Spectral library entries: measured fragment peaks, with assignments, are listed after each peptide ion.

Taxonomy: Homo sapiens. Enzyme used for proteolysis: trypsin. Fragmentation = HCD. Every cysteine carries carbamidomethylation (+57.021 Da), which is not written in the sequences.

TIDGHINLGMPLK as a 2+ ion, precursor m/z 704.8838
101.0711	17	?
104.0531	13	imm(M)
110.0716	100	imm(H)
120.0811	38	?
129.1019	30	y1-18
130.0861	23	y1-17
136.0757	37	?
147.1129	43	y1
159.1131	5	?
166.0609	6	?
175.1186	15	?
183.1493	21	internal PL-28
187.1445	69	a2
197.1286	6	b2-18
199.1802	8	?
209.1042	6	?
211.1442	16	internal PL
215.1385	15	b2
223.1544	6	?
227.1738	5	?
249.0977	15	?
257.1403	5	?
260.1963	14	y2
267.1078	15	?
285.1346	54	?
310.1157	7	internal DGH
338.1458	7	?
353.1808	16	?
357.2501	72	y3
397.2081	6	?
398.2201	6	?
399.2602	8	?
488.2856	6	y4
496.2521	25	a5
499.2735	7	?
511.7954	18	y9(2+)
524.2448	26	b5
530.2726	16	?
538.3085	5	?
540.3013	19	y10(2+)
545.3107	19	y5
597.8175	31	y11(2+)
609.3318	7	a6
612.3461	6	?
637.3289	15	b6
658.3896	7	y6
660.3821	60	?
687.3644	8	?
707.3385	6	?
747.3813	5	?
751.4212	6	?
772.4362	32	y7
782.4063	6	?
825.4535	9	?
838.3850	8	?
885.5183	33	y8
921.4768	33	b9
938.5464	7	?
945.4767	5	?
997.5455	38	?
1052.5135	29	b10
1079.6014	6	y10
1194.6318	30	y11
1195.6190	16	?
Match probability: 0.99

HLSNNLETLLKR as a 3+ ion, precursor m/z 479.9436
101.0715	4	?
102.0556	12	imm(E)
103.0548	8	?
110.0717	48	imm(H)
112.0875	4	imm(R-17)
115.0871	7	?
116.0711	8	?
120.0811	100	?
120.0896	4	?
129.1024	68	?
130.0653	5	?
130.0864	18	?
136.0759	26	?
139.0868	3	?
141.1024	3	?
143.1183	18	?
147.1126	18	?
155.0815	4	?
158.0921	8	y1-17
159.0918	10	?
169.1340	4	?
171.1124	7	?
171.1494	3	?
173.1285	15	?
175.1191	47	y1
183.1491	3	?
185.0918	4	?
185.1650	4	?
187.1444	10	?
197.1292	4	?
201.1234	12	?
213.0874	5	?
215.1390	7	?
217.0975	11	?
217.1357	4	?
223.1556	19	a2
234.1230	3	?
245.0919	4	?
251.1505	28	b2
260.1983	3	?
286.1876	4	y2-17
290.1605	4	?
303.2122	9	y2
326.1732	3	?
338.1804	4	b3
389.1655	4	?
392.7419	4	?
416.2968	13	y3
441.2717	16	?
452.2276	14	b4
452.3336	22	?
462.3081	9	?
485.2493	10	?
514.8044	4	?
529.3815	12	y4
538.2724	7	a5
549.2471	4	b5-17
566.2659	32	b5
600.2763	8	?
630.3384	3	?
630.4286	29	y5
697.3228	12	?
741.4598	9	y6-18
759.4731	25	y6
Match probability: 0.99

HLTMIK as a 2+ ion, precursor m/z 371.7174
110.0716	43	imm(H)
111.0444	10	?
129.0548	9	?
129.1024	31	y1-18
130.0864	34	y1-17
138.0665	3	?
147.0654	2	?
147.1128	26	y1
149.0452	3	?
178.1340	6	?
205.1012	1	internal TM-28
206.1292	2	?
223.1553	18	a2
233.0953	5	internal TM
242.1857	3	y2-18
251.1501	38	b2
260.1970	8	y2
266.9989	13	?
267.9990	2	?
268.9782	20	?
281.0511	3	?
285.0096	100	?
290.1614	9	?
299.0614	3	?
316.1765	5	?
328.1689	8	internal LTM-18
334.1874	7	b3-18
339.0392	2	?
346.1792	2	internal LTM
352.1975	15	b3
355.0697	56	?
391.2390	2	y3
437.2324	1	?
447.2165	1	?
455.2440	3	a4
465.2269	11	b4-18
483.2379	11	b4
492.2850	6	y4
550.3168	1	?
568.3273	3	a5
578.3086	1	b5-18
596.3210	2	b5
605.3707	6	y5
728.3951	3	?
Match probability: 0.99

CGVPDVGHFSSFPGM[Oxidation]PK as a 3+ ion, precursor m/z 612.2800
190.0645	7	a2
199.1805	11	?
213.0865	8	internal PD
218.0591	56	b2
218.0795	3	?
226.1546	3	y2-18
239.0947	19	?
240.0942	6	?
241.0926	8	?
244.1649	21	y2
271.1220	3	?
285.0078	8	?
287.0058	7	?
289.1326	25	a3
299.0607	15	?
300.0988	3	?
301.0593	14	?
312.1548	3	internal VPD
317.1275	52	b3
355.0694	64	?
357.0675	100	?
375.0802	6	?
417.0341	7	?
420.9946	6	?
444.2462	6	?
478.2395	7	?
481.2753	9	y5-64
491.0518	7	?
506.2360	12	internal PDVGH
506.9039	4	y14(3+)
538.5055	3	?
543.7762	3	?
545.2722	22	y5
557.7933	7	?
575.7704	7	y10(2+)
579.8610	3	?
602.8026	3	?
604.2824	3	y11(2+)
625.3107	3	?
653.2969	11	?
653.8148	16	y12(2+)
679.3290	3	y13-64(2+)
711.3254	3	y13(2+)
727.8564	39	y14-64(2+)
742.4045	7	?
751.3541	3	?
759.8543	67	y14(2+)
779.3711	6	y7
782.3242	7	?
802.4045	10	y8-64
809.3688	3	?
837.9000	6	y16(2+)
866.4036	16	y8
870.4553	3	?
895.4060	7	?
902.5873	3	?
932.4466	3	?
949.4807	11	y9-64
974.4381	8	?
981.4993	3	?
996.4551	16	y9-17
1013.4731	19	y9
1211.5354	3	?
1275.5350	8	?
Match probability: 0.99